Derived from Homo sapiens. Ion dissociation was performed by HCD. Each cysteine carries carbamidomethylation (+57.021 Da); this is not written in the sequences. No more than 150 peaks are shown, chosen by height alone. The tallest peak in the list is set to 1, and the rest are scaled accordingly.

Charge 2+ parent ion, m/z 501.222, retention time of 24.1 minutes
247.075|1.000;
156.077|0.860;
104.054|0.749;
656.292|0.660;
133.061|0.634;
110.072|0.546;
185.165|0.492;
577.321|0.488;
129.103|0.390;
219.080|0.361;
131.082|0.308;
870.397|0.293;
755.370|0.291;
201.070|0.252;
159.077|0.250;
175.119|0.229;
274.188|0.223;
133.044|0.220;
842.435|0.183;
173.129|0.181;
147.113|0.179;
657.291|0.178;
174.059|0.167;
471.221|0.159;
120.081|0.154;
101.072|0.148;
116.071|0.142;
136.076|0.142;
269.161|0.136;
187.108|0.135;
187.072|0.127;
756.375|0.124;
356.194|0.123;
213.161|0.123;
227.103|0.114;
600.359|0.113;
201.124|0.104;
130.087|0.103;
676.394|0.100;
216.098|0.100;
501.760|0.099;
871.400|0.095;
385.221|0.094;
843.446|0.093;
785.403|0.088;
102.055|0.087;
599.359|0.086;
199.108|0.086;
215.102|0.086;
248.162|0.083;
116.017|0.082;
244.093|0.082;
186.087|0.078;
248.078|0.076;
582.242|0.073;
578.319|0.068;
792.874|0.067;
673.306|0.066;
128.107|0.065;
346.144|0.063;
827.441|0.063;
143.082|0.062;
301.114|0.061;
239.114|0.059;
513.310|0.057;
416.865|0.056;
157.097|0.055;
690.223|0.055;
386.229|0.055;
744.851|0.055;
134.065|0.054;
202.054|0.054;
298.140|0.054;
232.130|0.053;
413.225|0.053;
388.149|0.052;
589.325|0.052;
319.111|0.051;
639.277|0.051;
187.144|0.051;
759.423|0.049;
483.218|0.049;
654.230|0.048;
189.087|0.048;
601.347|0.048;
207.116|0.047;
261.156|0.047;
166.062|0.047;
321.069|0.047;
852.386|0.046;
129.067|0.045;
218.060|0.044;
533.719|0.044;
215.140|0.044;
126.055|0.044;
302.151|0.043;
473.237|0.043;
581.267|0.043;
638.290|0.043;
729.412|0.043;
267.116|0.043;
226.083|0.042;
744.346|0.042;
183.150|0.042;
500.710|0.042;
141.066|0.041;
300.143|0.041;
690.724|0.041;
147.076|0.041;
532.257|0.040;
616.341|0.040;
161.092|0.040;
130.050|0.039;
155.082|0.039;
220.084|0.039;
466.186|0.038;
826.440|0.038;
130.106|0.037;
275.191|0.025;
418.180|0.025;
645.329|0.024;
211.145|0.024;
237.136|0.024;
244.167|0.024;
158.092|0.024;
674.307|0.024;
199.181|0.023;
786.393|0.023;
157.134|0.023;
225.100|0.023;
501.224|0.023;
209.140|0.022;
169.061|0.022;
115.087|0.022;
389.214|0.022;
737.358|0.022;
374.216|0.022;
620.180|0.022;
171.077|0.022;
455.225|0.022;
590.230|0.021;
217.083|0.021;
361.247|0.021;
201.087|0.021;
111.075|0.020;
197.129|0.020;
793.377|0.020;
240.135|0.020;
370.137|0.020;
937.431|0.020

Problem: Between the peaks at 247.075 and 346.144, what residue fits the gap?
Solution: Gap 99.069: valine (V), residue mass 99.068.

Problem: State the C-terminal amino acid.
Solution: Histidine (H)

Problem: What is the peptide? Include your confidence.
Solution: MDVGQDSIH - 99%

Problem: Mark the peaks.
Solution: 101.072 = imm Q, 104.054 = imm M, 110.072 = imm H, 111.075 = imm H isotope, 156.077 = y1, 219.080 = a2, 220.084 = a2 isotope, 247.075 = b2, 248.078 = b2 isotope, 269.161 = y2, 300.143 = y5 2+, 301.114 = int(GQD), 346.144 = b3, 356.194 = y3, 388.149 = int(GQDS), 471.221 = y4, 501.224 = precursor 2+, 581.267 = y5-H2O, 638.290 = y6-H2O, 639.277 = y6-NH3, 737.358 = y7-H2O, 755.370 = y7, 756.375 = y7 isotope, 852.386 = y8-H2O, 870.397 = y8, 871.400 = y8 isotope

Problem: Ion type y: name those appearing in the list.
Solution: y1, y2, y3, y4, y5, y7 and y8.

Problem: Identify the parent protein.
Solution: von Willebrand factor (VWF, P04275), residues 1528 to 1536.

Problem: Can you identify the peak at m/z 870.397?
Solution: At m/z 870.397 the ion is y8, which denotes the last 8 residues (DVGQDSIH), charge 1+.